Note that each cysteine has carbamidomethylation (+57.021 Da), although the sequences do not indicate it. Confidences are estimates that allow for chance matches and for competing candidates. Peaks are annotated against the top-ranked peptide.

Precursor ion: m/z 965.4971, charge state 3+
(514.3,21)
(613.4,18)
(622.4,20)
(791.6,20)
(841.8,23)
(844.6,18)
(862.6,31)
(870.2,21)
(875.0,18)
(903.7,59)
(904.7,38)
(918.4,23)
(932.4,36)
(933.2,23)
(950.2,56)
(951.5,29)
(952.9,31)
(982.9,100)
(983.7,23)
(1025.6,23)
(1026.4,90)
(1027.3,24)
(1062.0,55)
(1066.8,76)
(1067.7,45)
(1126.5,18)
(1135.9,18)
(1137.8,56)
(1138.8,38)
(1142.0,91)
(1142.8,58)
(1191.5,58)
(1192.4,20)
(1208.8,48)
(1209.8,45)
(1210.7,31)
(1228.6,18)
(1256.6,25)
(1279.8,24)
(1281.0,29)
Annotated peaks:
982.9  y18++
1142.0  y21++
1026.4  y19++
1191.5  y22++
1062.0  y20++
951.5  y8-H2O+
918.4  y25+++
841.8  y15++
514.3  b4+
870.2  y16++
613.4  b5+
844.6  b7+
Proposed sequence: [+43.0058]-VLEEVCASPQGPGALFVQSHLEDLKK
Confidence: weak
Also possible: n/a
Precursor neutral mass: 2893.469 Da

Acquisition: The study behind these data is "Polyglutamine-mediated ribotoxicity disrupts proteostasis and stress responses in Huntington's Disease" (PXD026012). The study's record names Homo sapiens and Mus musculus. Experimental condition: method: CID, ion trap MS/MS peak list (MaxQuant). The peptides come from proteins digested with trypsin. MS2 resolution: low (0.5 m/z tolerance).